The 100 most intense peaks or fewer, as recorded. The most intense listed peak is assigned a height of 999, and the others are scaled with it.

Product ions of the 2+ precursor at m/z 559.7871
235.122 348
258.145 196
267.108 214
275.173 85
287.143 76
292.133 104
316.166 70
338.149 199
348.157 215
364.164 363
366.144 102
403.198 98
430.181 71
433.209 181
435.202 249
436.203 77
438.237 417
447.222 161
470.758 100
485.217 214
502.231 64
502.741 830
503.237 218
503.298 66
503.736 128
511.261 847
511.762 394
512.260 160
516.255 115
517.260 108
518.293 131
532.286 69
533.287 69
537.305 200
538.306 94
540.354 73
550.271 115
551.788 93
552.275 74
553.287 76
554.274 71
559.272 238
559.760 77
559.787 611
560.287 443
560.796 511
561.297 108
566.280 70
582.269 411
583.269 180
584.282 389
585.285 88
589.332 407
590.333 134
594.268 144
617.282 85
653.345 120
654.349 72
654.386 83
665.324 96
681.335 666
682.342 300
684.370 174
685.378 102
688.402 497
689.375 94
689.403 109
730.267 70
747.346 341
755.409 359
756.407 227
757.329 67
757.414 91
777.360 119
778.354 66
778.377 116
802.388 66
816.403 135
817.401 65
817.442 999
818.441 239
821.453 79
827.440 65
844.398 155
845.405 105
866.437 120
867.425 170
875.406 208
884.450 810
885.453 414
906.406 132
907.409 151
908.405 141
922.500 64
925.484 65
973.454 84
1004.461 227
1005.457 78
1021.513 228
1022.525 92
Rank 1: PHEAFVYQK - 99%
Modified residues: none | Calculated monoisotopic mass: 1117.5556 Da | Precursor mass error: +3.6 ppm | Intensity explained: 57% | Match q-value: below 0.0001 | Protein match: 4'-phosphopantetheine phosphatase (PANK4, Q9NVE7) | Position in protein: 163-171 | Species: Homo sapiens | Observed mass: 1117.560 Da | Peptide ends: one end was not made by the enzyme
Fragment ions:
y8(2+)	511.261
y8-NH3(2+)	502.741
y7	884.450
b6	681.335
precursor(2+)	559.787
precursor(2+) isotope	560.287
y3	438.237
y7 isotope	885.453
b5	582.269
y8(2+) isotope	511.762
b3	364.164
y6	755.409
b2	235.122
b6 isotope	682.342
b4	435.202
y8	1021.513
y6 isotope	756.407
int EAF	348.157
int HE	267.108
int HEAF	485.217
y4	537.305
int HEA	338.149
y2-NH3	258.145
b5 isotope	583.269
y5	684.370
y7-NH3	867.425
int EAFV	447.222
y8(2+) 2nd isotope	512.260
b7	844.398
a7	816.403
a6	653.345
y7-H2O	866.437
b7 isotope	845.405
int YQ	292.133
y5 isotope	685.378
y4 isotope	538.306
y8 isotope	1022.525
y6 2nd isotope	757.414
y2	275.173
b4 isotope	436.203
a6 isotope	654.349
a5	554.274
a7 isotope	817.401

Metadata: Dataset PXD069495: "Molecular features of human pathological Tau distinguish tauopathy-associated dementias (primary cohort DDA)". Species sampled: Homo sapiens. Sample conditions: material: cerebral cortex; clinical group: chronic traumatic encephalopathy; extract: sarkosyl-insoluble fraction. The peptides come from proteins digested with trypsin. Data were collected on timsTOF Pro.